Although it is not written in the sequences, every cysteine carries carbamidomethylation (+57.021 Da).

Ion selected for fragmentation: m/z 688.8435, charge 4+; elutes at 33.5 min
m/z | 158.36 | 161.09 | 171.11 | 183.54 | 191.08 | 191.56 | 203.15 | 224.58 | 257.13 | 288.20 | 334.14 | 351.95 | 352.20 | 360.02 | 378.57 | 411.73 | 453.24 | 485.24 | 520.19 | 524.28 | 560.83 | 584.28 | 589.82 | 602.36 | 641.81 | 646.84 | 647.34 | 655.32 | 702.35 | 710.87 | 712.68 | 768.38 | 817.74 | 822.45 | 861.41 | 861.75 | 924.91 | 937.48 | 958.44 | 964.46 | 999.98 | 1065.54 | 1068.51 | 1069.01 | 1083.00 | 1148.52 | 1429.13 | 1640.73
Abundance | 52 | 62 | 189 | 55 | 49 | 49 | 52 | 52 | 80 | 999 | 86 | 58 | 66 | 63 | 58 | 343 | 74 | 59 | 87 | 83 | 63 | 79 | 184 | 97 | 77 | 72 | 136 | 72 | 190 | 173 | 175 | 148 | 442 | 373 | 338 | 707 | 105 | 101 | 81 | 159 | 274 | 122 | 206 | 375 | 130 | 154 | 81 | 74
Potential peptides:
1. GLMTTIHAYTQDQNLQDGPHKDLR (confident, 99%)
Modifications: none; Monoisotopic mass: 2751.3399 Da; Mass error: +1.8 ppm; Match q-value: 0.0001; Protein: Glyceraldehyde-3-phosphate dehydrogenase (gapA, A0QWW2); Organism: Mycolicibacterium smegmatis; Observed mass: 2751.345 Da
Fragment ions: 171.11 = b2; 288.20 = y2; 334.14 = int. MTT; 352.20 = int. TIH; 411.73 = y7(2+); 453.24 = int. TTIH; 589.82 = y10(2+); 646.84 = y11(2+); 702.35 = y12-17(2+); 710.87 = y12(2+); 712.68 = y18(3+); 768.38 = y13(2+); 817.74 = y21(3+); 822.45 = y7; 861.41 = y22(3+); 861.75 = y22(3+) isotope; 937.48 = y8; 964.46 = y16(2+); 999.98 = y17(2+); 1065.54 = y9; 1068.51 = y18(2+); 1069.01 = y18(2+) isotope

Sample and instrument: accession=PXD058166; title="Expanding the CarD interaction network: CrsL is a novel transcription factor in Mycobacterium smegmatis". The sample under study is from Mycolicibacterium smegmatis. Conditions of this sample: material: cells; genotype: ApeB-FLAG; treatment: anhydrotetracycline induction; dose: 10 ng/mL anhydrotetracycline; time: stationary phase (24 h); medium: Middlebrook 7H9 with 0.2% glycerol and 0.05% Tween 80; extract: anti-FLAG immunoprecipitation eluate. Digestion was done with trypsin. Run on Orbitrap Fusion Lumos, fragmented with HCD.